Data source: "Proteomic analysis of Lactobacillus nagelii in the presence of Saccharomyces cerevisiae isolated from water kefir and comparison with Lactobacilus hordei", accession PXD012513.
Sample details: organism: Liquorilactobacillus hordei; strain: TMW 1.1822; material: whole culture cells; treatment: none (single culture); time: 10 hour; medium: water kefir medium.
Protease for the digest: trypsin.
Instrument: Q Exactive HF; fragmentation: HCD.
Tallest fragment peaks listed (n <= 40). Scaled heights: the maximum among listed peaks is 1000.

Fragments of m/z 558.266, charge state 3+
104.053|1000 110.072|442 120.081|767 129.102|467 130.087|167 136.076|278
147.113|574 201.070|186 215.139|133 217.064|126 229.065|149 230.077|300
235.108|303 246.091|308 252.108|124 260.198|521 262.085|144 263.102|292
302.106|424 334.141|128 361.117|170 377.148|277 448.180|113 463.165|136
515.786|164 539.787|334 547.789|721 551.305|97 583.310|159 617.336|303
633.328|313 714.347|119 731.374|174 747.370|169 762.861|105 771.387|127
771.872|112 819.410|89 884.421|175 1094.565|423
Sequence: MNDFAPLHNPM(+15.99)EIK
Match confidence: 0.99
Chemical formula: C73H113N19O22S2 | Theoretical neutral mass: 1671.7749 Da | Bond coverage: 10 of 13 | Protein's organism: Liquorilactobacillus hordei | Measured neutral mass: 1671.776 Da | Residues the ladder does not order: P6-L7, P10-E12
Peak assignments: y1 = 147.113 | y2 = 260.198 | y5 = 633.328 | y6 = 747.370 | y7 = 884.421 | y9 = 1094.565 | y9²⁺ = 547.789 | y10²⁺ = 583.310 | y12²⁺ = 714.347 | y13²⁺ = 771.387 | b2 = 246.091 | b3 = 361.117 | y1-H2O = 129.102 | y1-NH3 = 130.087 | y9-CH4SO²⁺ = 515.786 | y10-CH4SO²⁺ = 551.305 | y13-NH3²⁺ = 762.861 | b2-NH3 = 229.065 | int ND = 230.077 | int DF-CO = 235.108 | int HN = 252.108 | int DF = 263.102 | int DFA = 334.141 | int NDF = 377.148 | int NDFA = 448.180 | M immonium = 104.053 | H immonium = 110.072 | F immonium = 120.081